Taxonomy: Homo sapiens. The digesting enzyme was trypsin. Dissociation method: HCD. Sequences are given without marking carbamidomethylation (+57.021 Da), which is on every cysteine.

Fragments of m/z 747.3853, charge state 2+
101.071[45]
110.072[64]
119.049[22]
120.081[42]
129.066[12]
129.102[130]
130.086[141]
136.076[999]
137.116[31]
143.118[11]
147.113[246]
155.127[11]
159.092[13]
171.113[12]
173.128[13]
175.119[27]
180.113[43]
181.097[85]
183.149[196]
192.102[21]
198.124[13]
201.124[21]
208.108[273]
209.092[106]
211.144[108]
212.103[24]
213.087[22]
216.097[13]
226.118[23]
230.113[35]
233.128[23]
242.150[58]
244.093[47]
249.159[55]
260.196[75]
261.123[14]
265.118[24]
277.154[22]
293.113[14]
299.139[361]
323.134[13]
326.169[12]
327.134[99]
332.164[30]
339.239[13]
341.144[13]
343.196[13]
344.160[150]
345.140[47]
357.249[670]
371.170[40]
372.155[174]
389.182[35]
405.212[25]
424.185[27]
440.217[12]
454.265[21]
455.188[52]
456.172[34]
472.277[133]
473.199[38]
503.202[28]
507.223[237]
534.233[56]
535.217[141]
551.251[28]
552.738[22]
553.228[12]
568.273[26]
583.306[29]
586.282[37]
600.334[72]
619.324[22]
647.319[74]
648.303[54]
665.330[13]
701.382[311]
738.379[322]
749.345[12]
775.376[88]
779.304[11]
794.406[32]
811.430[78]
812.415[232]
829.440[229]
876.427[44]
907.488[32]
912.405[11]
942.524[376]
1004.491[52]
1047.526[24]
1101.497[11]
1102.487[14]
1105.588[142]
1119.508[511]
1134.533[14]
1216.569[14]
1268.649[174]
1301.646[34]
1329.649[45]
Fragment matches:
136.08  imm. Y
357.25  y3
1119.51  b9-18
942.52  y8
299.14  int YY-28
738.38  precursor-18(2+)
701.38  y6
208.11  b2-18
147.11  y1
812.42  y7-17
829.44  y7
183.15  int PI-28
372.16  b3-17
1268.65  y10
1105.59  y9
535.22  b4-17
130.09  y1-17
472.28  y4
129.10  y1-18
211.14  int PI
209.09  b2-17
327.13  int YY
775.38  b6-18
811.43  y7-18
260.20  y2
647.32  b5-18
600.33  y5
242.15  int LQ
534.23  b4-18
249.16  int YL-28
648.30  b5-17
1004.49  b8-18
345.14  int TQD
244.09  int QD
1329.65  b11-18
101.07  a1
876.43  b7-18
371.17  b3-18
473.20  int QTQD
230.11  int QT
389.18  b3
583.31  y5-17
424.19  int PYY
568.27  int YYLQ
405.21  int YLQ
212.10  int QT-18
233.13  int PY-28
226.12  b2
213.09  int DP
277.15  int YL
454.27  y4-18
261.12  int PY
1216.57  b10-18
198.12  a2
216.10  int QD-28
341.14  int QDP
665.33  b5
343.20  int LQT
339.24  y3-18
440.22  int YYL
326.17  int DPI
Matches: {"QPYYLQTQDPIK": "99%"}
PTMs: none; Theoretical neutral mass: 1492.7562 Da; Precursor mass error: -0.1 ppm; Share of listed intensity explained: 85%; Protein: Nonsense-mediated mRNA decay factor SMG7 (SMG7, Q92540); Location: 818-829; Species: Homo sapiens; Order taken from the database: Q1-P2